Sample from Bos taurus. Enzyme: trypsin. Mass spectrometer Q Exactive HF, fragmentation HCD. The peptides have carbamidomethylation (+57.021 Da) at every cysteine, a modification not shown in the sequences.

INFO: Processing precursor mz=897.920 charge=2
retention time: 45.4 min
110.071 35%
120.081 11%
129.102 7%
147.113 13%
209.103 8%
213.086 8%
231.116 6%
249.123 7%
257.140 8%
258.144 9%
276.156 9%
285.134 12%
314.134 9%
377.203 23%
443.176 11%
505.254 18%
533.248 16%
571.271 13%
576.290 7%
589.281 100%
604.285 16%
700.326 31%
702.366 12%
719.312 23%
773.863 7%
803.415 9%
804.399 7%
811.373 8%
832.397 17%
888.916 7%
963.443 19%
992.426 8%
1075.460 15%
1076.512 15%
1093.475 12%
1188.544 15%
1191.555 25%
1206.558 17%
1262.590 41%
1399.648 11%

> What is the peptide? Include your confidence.
  FTFHADICTLPDTEK 99%

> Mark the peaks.
imm H at 110.071, imm F at 120.081, y1-H2O at 129.102, y1 at 147.113, internal HA at 209.103, internal PD at 213.086, b2-H2O at 231.116, b2 at 249.123, internal FH-CO at 257.140, y2-H2O at 258.144, y2 at 276.156, internal FH at 285.134, internal PDT at 314.134, y3 at 377.203, internal PDTE at 443.176, a4 at 505.254, b4 at 533.248, y5-H2O at 571.271, a5 at 576.290, y5 at 589.281, b5 at 604.285, y12^2 at 700.326, y6 at 702.366, b6 at 719.312, y13^2 at 773.863, y7 at 803.415, a7 at 804.399, b7 at 832.397, precursor-H2O^2 at 888.916, y8 at 963.443, b8 at 992.426, b9-H2O at 1075.460, b9 at 1093.475, b10-H2O at 1188.544, y10 at 1191.555, b10 at 1206.558, y11 at 1262.590, y12 at 1399.648

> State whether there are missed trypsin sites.
No site was missed.

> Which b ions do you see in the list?
b2, b4, b5, b6, b7, b8, b9 and b10.